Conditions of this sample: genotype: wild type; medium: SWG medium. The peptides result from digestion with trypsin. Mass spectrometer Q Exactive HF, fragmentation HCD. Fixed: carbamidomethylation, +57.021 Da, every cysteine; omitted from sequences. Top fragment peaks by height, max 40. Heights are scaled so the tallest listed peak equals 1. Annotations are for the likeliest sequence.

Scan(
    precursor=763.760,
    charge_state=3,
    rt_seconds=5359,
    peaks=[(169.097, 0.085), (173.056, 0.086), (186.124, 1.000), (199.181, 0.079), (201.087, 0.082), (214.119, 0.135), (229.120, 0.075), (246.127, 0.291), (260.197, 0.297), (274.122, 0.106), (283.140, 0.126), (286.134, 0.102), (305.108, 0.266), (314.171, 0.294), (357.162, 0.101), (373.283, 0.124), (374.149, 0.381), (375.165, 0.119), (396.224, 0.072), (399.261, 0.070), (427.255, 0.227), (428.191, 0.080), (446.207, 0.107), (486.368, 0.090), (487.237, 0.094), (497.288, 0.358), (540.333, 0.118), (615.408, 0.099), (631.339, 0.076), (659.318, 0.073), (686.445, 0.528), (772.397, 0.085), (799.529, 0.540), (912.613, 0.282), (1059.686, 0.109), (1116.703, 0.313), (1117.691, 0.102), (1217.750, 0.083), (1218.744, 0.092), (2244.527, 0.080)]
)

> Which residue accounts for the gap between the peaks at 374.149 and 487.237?
Delta = 113.088; match: leucine or isoleucine (L/I) (residue mass 113.084).

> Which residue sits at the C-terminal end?
Lysine (K).

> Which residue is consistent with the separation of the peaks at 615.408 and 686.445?
They sit 71.037 apart, and that matches alanine (A) (residue mass 71.037).

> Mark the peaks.
m/z 260.197: y2+ +LK
m/z 373.283: y3+ +L
m/z 486.368: y4+ +L
m/z 615.408: y5+ +E
m/z 686.445: y6+ +A
m/z 799.529: y7+ +I
m/z 912.613: y8+ +L
m/z 1059.686: y9+ +F
m/z 1116.703: y10+ +G
m/z 1217.750: y11+ +T
m/z 214.119: b2+ +NV
m/z 374.149: b3+ +C
m/z 487.237: b4+ +I
m/z 659.318: b6+ +TA
m/z 772.397: b7+ +I
m/z 186.124: a2+
m/z 173.056: internal DG
m/z 201.087: internal AE
m/z 229.120: internal ID
m/z 246.127: internal CI-CO
m/z 274.122: internal CI
m/z 314.171: internal IAE
m/z 399.261: internal ITAI
m/z 427.255: internal LIAE
m/z 446.207: internal CITA
m/z 1218.744: y11+ iso1

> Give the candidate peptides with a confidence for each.
NVCITAIDGQTGFLIAELLLK
ID confidence: confident

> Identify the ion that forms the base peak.
Ion: a2+. m/z: 186.124. Corresponds to the first 2 residues (NV), charge 1+, minus CO.

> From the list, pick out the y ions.
y2, y3, y4, y5, y6, y7, y8, y9, y10 and y11.